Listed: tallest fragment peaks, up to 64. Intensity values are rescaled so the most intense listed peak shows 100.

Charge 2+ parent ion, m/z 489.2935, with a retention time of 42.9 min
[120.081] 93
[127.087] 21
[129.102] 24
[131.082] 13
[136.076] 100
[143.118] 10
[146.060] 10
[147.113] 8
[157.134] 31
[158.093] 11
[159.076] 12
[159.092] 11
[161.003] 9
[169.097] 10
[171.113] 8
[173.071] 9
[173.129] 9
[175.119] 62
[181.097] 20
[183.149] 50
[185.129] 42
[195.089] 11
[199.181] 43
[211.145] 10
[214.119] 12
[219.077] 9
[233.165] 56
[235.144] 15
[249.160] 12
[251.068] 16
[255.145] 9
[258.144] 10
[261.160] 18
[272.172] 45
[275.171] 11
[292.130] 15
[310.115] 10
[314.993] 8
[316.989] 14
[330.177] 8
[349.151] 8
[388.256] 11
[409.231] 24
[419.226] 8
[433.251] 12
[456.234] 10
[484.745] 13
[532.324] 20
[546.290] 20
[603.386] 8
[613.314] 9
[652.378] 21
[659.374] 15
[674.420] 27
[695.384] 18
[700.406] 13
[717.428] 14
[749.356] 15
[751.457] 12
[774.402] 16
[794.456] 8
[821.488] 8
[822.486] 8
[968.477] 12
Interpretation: LFASK(carb)IQK - more likely than not
Fragment annotation: 147.113 -> y1 +K, 275.171 -> y2 +Q, 388.256 -> y3 +I, 717.428 -> y6 +ASK(carb), 261.160 -> b2 +LF, 419.226 -> b4 +AS, 129.102 -> y1-18, 258.144 -> y2-17, 700.406 -> y6-17, 233.165 -> a2, 120.081 -> F immonium

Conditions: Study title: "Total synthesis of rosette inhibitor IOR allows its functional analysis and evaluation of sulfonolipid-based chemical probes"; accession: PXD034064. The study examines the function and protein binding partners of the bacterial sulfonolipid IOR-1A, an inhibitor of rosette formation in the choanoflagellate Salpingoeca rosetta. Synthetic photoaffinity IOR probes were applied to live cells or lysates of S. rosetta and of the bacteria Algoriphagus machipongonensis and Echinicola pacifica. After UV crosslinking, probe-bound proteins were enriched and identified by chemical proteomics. Protein cleavage by trypsin.